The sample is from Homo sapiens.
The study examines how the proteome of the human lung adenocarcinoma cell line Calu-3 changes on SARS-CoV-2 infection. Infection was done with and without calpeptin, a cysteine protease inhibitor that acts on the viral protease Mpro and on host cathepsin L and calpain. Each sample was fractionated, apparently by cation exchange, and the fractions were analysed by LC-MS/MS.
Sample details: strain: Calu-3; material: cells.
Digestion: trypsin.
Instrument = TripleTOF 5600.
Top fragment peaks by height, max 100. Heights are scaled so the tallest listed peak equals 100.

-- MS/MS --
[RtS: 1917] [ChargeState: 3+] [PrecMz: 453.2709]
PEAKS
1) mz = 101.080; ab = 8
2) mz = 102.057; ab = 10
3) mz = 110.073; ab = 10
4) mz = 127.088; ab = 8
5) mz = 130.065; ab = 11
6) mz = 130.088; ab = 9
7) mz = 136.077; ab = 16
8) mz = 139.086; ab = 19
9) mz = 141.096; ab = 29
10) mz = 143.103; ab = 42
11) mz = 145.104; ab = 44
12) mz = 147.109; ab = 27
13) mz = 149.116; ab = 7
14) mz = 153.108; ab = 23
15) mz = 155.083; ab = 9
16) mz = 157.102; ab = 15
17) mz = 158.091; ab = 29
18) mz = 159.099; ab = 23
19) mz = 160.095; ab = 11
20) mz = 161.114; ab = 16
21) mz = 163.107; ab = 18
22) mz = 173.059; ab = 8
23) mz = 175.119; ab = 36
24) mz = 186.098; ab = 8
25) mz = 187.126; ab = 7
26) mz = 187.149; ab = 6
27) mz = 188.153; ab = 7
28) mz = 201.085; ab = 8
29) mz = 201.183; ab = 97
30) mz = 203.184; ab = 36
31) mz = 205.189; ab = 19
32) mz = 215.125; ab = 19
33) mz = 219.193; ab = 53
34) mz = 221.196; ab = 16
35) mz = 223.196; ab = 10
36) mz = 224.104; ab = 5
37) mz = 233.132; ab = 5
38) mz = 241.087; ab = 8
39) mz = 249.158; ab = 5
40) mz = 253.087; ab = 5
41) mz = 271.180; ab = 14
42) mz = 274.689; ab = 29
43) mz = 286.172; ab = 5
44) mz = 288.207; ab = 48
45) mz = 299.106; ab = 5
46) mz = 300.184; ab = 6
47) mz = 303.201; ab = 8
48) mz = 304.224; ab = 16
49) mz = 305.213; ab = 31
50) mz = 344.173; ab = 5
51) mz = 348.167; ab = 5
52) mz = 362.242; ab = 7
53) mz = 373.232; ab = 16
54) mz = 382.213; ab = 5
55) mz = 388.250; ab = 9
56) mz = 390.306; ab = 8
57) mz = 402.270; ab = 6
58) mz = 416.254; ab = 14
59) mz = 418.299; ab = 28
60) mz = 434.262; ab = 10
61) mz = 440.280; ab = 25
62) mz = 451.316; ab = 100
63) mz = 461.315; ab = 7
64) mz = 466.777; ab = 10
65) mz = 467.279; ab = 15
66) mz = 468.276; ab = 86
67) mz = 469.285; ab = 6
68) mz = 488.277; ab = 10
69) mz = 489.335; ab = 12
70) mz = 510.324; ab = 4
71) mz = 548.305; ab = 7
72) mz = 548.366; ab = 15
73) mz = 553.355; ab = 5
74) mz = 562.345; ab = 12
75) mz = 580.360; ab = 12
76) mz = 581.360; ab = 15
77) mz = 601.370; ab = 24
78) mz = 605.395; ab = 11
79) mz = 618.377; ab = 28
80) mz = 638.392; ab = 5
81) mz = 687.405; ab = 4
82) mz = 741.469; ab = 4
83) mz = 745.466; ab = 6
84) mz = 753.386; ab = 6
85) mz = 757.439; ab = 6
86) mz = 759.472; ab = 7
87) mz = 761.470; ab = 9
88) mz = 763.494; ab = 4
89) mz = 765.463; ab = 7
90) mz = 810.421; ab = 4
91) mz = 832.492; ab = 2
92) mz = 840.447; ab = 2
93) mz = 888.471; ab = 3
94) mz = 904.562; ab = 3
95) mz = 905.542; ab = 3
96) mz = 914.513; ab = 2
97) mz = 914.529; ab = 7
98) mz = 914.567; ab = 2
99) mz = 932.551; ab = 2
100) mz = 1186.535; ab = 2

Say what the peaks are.
y1 at 451.316, b1 at 468.276, whole tag at 305.213, y2^2 at 274.689, a1 at 440.280, imm. Y at 136.077, y2 at 548.366, b2 at 581.360, y3 at 605.395, y3^2 at 303.201, a2 at 553.355, b3 at 638.392, b5 at 810.421

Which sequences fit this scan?
[iTRAQ8plex]-YLGDGPK[iTRAQ8plex] (98%)

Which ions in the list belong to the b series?
b1, b2, b3 and b5.

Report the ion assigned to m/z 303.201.
The peak at m/z 303.201 comes from y3^2, that is, the last 3 residues (GPK), charge 2+.

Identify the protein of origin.
26S proteasome regulatory subunit 4 (PSMC1, P62191), residues 259 to 265.